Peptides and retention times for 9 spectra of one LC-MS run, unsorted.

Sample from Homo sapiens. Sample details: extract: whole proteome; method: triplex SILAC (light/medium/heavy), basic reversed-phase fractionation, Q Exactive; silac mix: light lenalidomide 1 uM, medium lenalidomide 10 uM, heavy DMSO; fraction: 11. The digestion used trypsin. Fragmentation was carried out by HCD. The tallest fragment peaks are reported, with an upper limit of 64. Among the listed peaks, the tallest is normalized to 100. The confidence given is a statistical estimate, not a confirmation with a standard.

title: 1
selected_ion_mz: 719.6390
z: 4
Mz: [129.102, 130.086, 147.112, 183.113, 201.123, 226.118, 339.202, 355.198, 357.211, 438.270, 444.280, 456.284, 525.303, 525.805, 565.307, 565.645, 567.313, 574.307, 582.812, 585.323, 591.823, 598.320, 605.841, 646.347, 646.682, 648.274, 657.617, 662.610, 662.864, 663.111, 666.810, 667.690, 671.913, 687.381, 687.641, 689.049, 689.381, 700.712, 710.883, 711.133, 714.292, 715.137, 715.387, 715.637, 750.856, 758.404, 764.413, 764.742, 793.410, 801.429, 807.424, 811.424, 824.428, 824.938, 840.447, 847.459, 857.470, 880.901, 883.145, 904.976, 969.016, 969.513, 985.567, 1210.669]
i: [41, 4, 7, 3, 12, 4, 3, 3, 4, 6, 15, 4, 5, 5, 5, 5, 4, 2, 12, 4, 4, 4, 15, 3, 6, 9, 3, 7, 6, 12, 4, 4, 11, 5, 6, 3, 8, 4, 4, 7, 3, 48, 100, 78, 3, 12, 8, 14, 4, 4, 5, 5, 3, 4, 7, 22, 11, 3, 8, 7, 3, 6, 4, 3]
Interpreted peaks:
| m/z | ion |
|---|---|
| 129.102 | y1-H2O |
| 130.086 | y1-NH3 |
| 147.112 | y1 |
| 201.123 | a2 |
| 226.118 | internal-PQ |
| 339.202 | b3-H2O |
| 355.198 | internal-PEK |
| 357.211 | b3 |
| 438.270 | b4-H2O |
| 444.280 | y4 |
| 456.284 | b4 |
| 525.303 | b9-H2O++ |
| 525.805 | b9-H2O++ M+1 |
| 565.307 | y15+++ |
| 565.645 | y15+++ M+1 |
| 567.313 | b5-H2O |
| 582.812 | b10-H2O++ |
| 585.323 | b5 |
| 591.823 | b10++ |
| 598.320 | internal-PEKKD |
| 605.841 | y11++ |
| 646.347 | y17+++ |
| 646.682 | y17+++ M+1 |
| 662.610 | y23++++ |
| 662.864 | y23++++ M+1 |
| 663.111 | y23++++ M+2 |
| 687.381 | y24++++ |
| 689.049 | y18+++ |
| 715.137 | precursor-H2O++++ |
| 715.387 | precursor-NH3++++ |
| 715.637 | precursor-NH3++++ M+1 |
| 758.404 | y7 |
| 764.413 | y20+++ |
| 764.742 | y20+++ M+1 |
| 793.410 | b7-H2O |
| 807.424 | y21+++ |
| 811.424 | b7 |
| 824.428 | b14-H2O++ |
| 840.447 | y22+++ |
| 847.459 | y15++ |
| 857.470 | y8 |
| 883.145 | y23+++ |
| 904.976 | y16++ |
| 969.016 | y17++ |
| 969.513 | y17++ M+1 |
| 985.567 | y9 |
| 1210.669 | y11 |
What it could be: {"EVKVEPEKKDPEKEPQKVANEPSLK": "secure, 99%"}
Retention time: 25.9 min

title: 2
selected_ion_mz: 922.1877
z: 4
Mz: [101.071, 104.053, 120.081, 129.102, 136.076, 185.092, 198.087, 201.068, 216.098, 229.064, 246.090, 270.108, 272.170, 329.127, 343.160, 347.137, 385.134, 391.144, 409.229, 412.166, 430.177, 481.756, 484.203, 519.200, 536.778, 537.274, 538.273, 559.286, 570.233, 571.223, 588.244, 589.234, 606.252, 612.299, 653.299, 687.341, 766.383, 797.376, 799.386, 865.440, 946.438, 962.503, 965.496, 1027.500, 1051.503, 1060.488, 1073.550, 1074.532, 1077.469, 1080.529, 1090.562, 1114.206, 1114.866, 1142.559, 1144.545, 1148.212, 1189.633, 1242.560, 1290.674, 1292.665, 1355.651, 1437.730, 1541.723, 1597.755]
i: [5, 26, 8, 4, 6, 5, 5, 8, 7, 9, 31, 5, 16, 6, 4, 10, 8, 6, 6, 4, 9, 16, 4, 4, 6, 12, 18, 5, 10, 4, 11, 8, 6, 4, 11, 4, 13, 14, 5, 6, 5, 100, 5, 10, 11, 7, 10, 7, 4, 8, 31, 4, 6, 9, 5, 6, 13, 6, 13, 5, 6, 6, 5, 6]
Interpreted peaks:
| m/z | ion |
|---|---|
| 101.071 | immonium Q |
| 104.053 | immonium M |
| 120.081 | immonium F |
| 136.076 | immonium Y |
| 198.087 | internal-NT-H2O |
| 216.098 | internal-NT |
| 229.064 | b2-NH3 |
| 246.090 | b2 |
| 270.108 | internal-PGD |
| 272.170 | y2 |
| 329.127 | b3-H2O |
| 347.137 | b3 |
| 385.134 | internal-PGDD |
| 409.229 | y3 |
| 430.177 | b4-H2O |
| 481.756 | y8++ |
| 484.203 | internal-PGDDV |
| 536.778 | y9-H2O++ |
| 537.274 | y9-NH3++ |
| 538.273 | y4 |
| 559.286 | internal-PGQYI |
| 588.244 | b6-H2O |
| 589.234 | b6-NH3 |
| 606.252 | b6 |
| 612.299 | internal-PGDDVK |
| 653.299 | y5 |
| 687.341 | internal-PGQYIQ |
| 766.383 | y6 |
| 799.386 | y13++ |
| 865.440 | y7 |
| 962.503 | y8 |
| 1027.500 | y27+++ |
| 1090.562 | y9 |
| 1142.559 | y19++ |
| 1189.633 | y10 |
| 1290.674 | y11 |
| 1437.730 | y12 |
What it could be: {"MNTTSAPGDDVKNAPGQYIQC(cam)FTVQPVLDEHPR": "secure, 99%"}
Retention time: 71.0 min

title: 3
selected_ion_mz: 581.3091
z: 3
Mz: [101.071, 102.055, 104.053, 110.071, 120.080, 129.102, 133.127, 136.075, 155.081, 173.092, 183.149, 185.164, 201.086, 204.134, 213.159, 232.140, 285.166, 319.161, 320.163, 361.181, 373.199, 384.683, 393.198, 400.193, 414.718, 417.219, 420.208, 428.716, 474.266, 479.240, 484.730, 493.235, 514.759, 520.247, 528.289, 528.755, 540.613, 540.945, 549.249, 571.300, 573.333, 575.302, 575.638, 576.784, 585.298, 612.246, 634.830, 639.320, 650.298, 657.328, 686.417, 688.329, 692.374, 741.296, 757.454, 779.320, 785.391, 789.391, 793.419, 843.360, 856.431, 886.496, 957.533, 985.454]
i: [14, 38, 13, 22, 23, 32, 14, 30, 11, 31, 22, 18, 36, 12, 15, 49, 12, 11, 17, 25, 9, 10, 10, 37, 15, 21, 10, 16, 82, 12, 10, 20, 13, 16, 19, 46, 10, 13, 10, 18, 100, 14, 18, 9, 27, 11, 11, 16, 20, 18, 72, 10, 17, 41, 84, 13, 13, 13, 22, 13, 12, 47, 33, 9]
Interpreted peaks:
| m/z | ion |
|---|---|
| 101.071 | immonium Q |
| 102.055 | immonium E |
| 173.092 | internal-AE-CO |
| 185.164 | internal-LV-CO |
| 201.086 | internal-AE |
| 213.159 | internal-LV |
| 232.140 | y2 |
| 285.166 | b2 |
| 320.163 | b5-H2O++ |
| 361.181 | y3 |
| 384.683 | b6-NH3++ |
| 393.198 | b6++ |
| 400.193 | b3 |
| 428.716 | b7++ |
| 474.266 | y4 |
| 493.235 | b8++ |
| 520.247 | b9-NH3++ |
| 528.289 | b4 |
| 528.755 | b9++ |
| 573.333 | y5 |
| 575.302 | precursor-H2O+++ |
| 575.638 | precursor-NH3+++ |
| 576.784 | b10-NH3++ |
| 585.298 | b10++ |
| 634.830 | b11++ |
| 639.320 | b5-H2O |
| 657.328 | b5 |
| 686.417 | y6 |
| 757.454 | y7 |
| 785.391 | b6 |
| 856.431 | b7 |
| 886.496 | y8 |
| 957.533 | y9 |
What it could be: {"RQDKEQAEALVLEGR": "secure, 99%"}
Retention time: 35.9 min

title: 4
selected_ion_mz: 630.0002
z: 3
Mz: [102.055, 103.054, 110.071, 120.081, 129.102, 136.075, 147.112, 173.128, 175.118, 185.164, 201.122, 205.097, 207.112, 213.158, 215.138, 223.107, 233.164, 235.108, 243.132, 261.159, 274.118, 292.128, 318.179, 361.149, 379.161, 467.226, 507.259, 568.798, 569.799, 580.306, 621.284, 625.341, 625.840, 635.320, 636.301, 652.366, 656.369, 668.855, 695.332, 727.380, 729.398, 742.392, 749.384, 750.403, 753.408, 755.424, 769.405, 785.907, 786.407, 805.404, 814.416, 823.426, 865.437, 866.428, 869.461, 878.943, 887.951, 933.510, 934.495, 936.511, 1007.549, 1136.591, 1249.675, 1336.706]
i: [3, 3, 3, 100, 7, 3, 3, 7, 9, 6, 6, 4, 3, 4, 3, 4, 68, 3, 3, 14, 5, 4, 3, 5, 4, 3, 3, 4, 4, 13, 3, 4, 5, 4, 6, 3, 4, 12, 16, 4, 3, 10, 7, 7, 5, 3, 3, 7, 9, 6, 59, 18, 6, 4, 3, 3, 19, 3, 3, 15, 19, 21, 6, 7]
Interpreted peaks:
| m/z | ion |
|---|---|
| 102.055 | immonium E |
| 120.081 | immonium F |
| 136.075 | immonium Y |
| 173.128 | internal-SL-CO |
| 175.118 | y1 |
| 201.122 | internal-SL |
| 205.097 | internal-FG |
| 207.112 | internal-SF-CO |
| 215.138 | internal-LE-CO |
| 233.164 | a2 |
| 235.108 | internal-SF |
| 243.132 | internal-LE |
| 261.159 | b2 |
| 274.118 | internal-FGS-H2O |
| 292.128 | internal-FGS |
| 318.179 | b3 |
| 379.161 | internal-GSFS |
| 467.226 | y3 |
| 568.798 | y9++ |
| 580.306 | y4 |
| 625.341 | y10++ |
| 625.840 | y10++ M+1 |
| 668.855 | y11++ |
| 695.332 | y5 |
| 742.392 | y12++ |
| 785.907 | y13++ |
| 786.407 | y13++ M+1 |
| 814.416 | y14++ |
| 823.426 | y6 |
| 878.943 | y15-H2O++ |
| 887.951 | y15++ |
| 936.511 | y7 |
| 1007.549 | y8 |
| 1136.591 | y9 |
| 1249.675 | y10 |
| 1336.706 | y11 |
What it could be: {"LFGSFSLEALKDLYER": "secure, 99%"}
Retention time: 93.0 min

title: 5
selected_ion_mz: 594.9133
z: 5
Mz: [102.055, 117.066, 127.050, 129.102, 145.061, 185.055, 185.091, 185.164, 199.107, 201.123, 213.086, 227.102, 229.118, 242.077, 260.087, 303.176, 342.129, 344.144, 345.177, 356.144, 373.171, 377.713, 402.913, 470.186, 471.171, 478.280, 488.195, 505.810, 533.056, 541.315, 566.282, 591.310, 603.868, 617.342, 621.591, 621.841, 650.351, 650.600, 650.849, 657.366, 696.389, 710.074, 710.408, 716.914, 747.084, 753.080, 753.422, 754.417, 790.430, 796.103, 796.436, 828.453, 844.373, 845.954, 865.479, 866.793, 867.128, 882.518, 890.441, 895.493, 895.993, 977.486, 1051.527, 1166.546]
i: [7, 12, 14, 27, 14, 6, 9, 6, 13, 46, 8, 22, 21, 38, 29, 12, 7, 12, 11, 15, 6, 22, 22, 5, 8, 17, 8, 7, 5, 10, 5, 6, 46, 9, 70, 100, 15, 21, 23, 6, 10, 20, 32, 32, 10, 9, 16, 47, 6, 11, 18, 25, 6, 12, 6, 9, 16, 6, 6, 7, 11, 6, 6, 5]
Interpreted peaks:
| m/z | ion |
|---|---|
| 102.055 | immonium E |
| 117.066 | a2 |
| 127.050 | b2-H2O |
| 145.061 | b2 |
| 185.091 | internal-DP-CO |
| 199.107 | internal-PE-CO |
| 201.123 | internal-DL-CO |
| 213.086 | internal-DP |
| 227.102 | internal-PE |
| 229.118 | internal-DL |
| 242.077 | b3-H2O |
| 260.087 | b3 |
| 303.176 | y2 |
| 342.129 | internal-DPE |
| 344.144 | internal-DLD |
| 345.177 | a4 |
| 356.144 | internal-PEE |
| 373.171 | b4 |
| 377.713 | y6++ |
| 402.913 | y10+++ |
| 470.186 | b5-H2O |
| 471.171 | internal-DPEE |
| 478.280 | y12+++ |
| 488.195 | b5 |
| 505.810 | y8++ |
| 566.282 | internal-PEEPI |
| 591.310 | precursor-H2O^5 |
| 603.868 | y10++ |
| 657.366 | y5 |
| 696.389 | internal-PIKVEE |
| 710.074 | y18+++ |
| 710.408 | y18+++ M+1 |
| 716.914 | y12++ |
| 754.417 | y6 |
| 796.103 | y20+++ |
| 796.436 | y20+++ M+1 |
| 828.453 | y21+++ |
| 845.954 | y14++ |
| 865.479 | y7-NH3 |
| 866.793 | y22+++ |
| 867.128 | y22+++ M+1 |
| 882.518 | y7 |
| 895.493 | y15++ |
| 895.993 | y15++ M+1 |
What it could be: {"GSDLDPEEPIKVEEPEPVKKPPKEQR": "secure, 99%"}
Retention time: 40.6 min

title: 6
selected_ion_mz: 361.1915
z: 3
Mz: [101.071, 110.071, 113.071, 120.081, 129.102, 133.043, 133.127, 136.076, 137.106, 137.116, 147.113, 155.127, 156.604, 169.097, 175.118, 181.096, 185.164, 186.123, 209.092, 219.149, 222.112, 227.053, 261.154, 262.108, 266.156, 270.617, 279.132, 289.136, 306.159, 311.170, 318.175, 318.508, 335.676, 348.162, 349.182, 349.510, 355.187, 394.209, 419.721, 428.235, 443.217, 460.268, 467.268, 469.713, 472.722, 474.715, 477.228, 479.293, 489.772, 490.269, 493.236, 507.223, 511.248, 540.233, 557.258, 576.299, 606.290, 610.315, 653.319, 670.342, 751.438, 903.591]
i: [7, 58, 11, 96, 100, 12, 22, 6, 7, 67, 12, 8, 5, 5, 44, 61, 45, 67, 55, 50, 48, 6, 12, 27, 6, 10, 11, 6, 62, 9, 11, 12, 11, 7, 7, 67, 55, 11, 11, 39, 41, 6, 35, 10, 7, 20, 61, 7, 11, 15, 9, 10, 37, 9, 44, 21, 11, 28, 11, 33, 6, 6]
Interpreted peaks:
| m/z | ion |
|---|---|
| 110.071 | immonium H |
| 175.118 | y1 |
| 209.092 | b2-H2O |
| 222.112 | y3++ |
| 270.617 | y4-NH3++ |
| 279.132 | y4++ |
| 306.159 | y2 |
| 311.170 | b6-H2O++ |
| 318.175 | y8+++ |
| 318.508 | y8+++ M+1 |
| 335.676 | y5++ |
| 355.187 | precursor-H2O+++ |
| 394.209 | b4-H2O |
| 419.721 | y7-NH3++ |
| 428.235 | y7++ |
| 443.217 | y3 |
| 540.233 | y4-NH3 |
| 557.258 | y4 |
| 653.319 | y5-NH3 |
| 670.342 | y5 |
What it could be: {"EPGKINHMR": "secure, 99%"}
Retention time: 7.8 min

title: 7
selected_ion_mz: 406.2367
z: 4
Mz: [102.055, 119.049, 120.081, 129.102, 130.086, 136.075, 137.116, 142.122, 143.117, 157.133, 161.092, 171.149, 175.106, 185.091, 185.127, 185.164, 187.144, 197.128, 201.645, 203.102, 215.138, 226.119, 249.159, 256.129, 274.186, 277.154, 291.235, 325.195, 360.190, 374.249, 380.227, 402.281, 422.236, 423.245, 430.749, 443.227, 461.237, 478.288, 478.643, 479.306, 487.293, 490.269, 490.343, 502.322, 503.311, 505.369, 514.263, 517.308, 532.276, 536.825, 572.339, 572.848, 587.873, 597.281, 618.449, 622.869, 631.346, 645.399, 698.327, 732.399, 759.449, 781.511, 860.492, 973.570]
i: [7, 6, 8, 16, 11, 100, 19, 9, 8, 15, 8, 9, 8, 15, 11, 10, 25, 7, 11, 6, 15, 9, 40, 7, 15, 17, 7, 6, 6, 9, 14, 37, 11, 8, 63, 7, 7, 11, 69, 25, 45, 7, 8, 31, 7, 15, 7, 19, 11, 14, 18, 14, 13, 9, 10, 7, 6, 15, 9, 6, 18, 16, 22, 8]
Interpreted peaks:
| m/z | ion |
|---|---|
| 129.102 | y1-H2O |
| 130.086 | y1-NH3 |
| 136.075 | immonium Y |
| 175.106 | internal-TT-CO |
| 185.091 | internal-TT-H2O |
| 187.144 | internal-LT-CO |
| 197.128 | internal-LT-H2O |
| 201.645 | y3++ |
| 203.102 | internal-TT |
| 215.138 | internal-LT |
| 249.159 | a2 |
| 277.154 | b2 |
| 325.195 | y8+++ |
| 360.190 | b3-H2O |
| 380.227 | y6++ |
| 402.281 | y3 |
| 422.236 | y7-NH3++ |
| 430.749 | y7++ |
| 461.237 | b4-H2O |
| 478.288 | y8-H2O++ |
| 487.293 | y8++ |
| 517.308 | y4 |
| 532.276 | b5-H2O |
| 536.825 | y9++ |
| 572.339 | y10++ |
| 622.869 | y11++ |
| 631.346 | b6-H2O |
| 645.399 | y5 |
| 759.449 | y6 |
| 860.492 | y7 |
| 973.570 | y8 |
What it could be: {"YLTTAVITNKDVRK": "secure, 99%"}
Retention time: 34.9 min

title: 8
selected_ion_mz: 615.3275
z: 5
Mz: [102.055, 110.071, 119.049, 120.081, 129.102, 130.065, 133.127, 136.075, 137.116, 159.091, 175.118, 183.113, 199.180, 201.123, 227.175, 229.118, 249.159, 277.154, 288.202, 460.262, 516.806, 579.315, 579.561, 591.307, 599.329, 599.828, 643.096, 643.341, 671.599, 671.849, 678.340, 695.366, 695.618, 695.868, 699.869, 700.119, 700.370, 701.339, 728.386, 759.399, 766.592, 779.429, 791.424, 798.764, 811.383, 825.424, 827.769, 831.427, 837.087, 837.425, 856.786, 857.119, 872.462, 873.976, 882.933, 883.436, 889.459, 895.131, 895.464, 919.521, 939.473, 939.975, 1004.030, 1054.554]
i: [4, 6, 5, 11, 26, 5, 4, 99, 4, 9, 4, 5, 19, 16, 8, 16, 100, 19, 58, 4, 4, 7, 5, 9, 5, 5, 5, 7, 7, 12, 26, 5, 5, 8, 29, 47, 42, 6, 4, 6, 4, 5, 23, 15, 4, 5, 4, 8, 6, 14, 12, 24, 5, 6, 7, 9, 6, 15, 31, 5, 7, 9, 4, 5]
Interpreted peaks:
| m/z | ion |
|---|---|
| 102.055 | immonium E |
| 110.071 | immonium H |
| 136.075 | immonium Y |
| 175.118 | y1 |
| 183.113 | internal-LS-H2O |
| 199.180 | internal-IL-CO |
| 201.123 | internal-LS |
| 227.175 | internal-IL |
| 229.118 | internal-LD |
| 249.159 | a2 |
| 277.154 | b2 |
| 288.202 | y2 |
| 460.262 | y8++ |
| 516.806 | y9++ |
| 591.307 | y5 |
| 678.340 | y6 |
| 791.424 | y7 |
| 798.764 | y20+++ |
| 827.769 | y21+++ |
| 831.427 | y14++ |
| 856.786 | y22+++ |
| 857.119 | b22+++ |
| 895.131 | y23+++ |
| 895.464 | y23+++ M+1 |
| 919.521 | y8 |
What it could be: {"YILDSSPEKLHKELEEELKLSSTDLR": "secure, 99%"}
Retention time: 76.6 min

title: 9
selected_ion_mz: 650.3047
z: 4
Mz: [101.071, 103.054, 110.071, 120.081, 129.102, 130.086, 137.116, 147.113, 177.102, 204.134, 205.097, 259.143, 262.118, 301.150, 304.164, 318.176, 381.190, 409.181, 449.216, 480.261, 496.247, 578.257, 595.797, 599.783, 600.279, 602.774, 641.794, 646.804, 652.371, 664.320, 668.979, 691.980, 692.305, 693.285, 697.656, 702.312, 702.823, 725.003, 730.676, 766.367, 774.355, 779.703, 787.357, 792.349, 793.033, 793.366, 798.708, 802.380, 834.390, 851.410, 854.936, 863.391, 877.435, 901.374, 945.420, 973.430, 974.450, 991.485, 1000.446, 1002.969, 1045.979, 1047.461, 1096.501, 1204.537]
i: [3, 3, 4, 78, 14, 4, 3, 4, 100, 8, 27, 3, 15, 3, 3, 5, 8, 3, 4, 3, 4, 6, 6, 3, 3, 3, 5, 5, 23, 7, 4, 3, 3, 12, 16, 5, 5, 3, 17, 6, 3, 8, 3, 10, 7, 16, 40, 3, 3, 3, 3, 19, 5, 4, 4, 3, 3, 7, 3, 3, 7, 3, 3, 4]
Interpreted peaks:
| m/z | ion |
|---|---|
| 101.071 | immonium Q |
| 110.071 | immonium H |
| 120.081 | immonium F |
| 129.102 | y1-H2O |
| 130.086 | y1-NH3 |
| 147.113 | y1 |
| 177.102 | a2 |
| 204.134 | y2 |
| 205.097 | b2 |
| 262.118 | b3 |
| 301.150 | y3-NH3 |
| 304.164 | internal-GFV |
| 318.176 | y3 |
| 381.190 | a4 |
| 409.181 | b4 |
| 449.216 | y4 |
| 496.247 | y9++ |
| 578.257 | y5 |
| 595.797 | y11++ |
| 693.285 | y6 |
| 697.656 | y18+++ |
| 730.676 | y19+++ |
| 779.703 | y20+++ |
| 792.349 | y7 |
| 798.708 | y21+++ |
| 863.391 | y8 |
| 974.450 | y9-NH3 |
| 991.485 | y9 |
| 1045.979 | y18++ |
What it could be: {"GFGFVSFERHEDAQKAVDEMNGK": "secure, 99%"}
Retention time: 55.5 min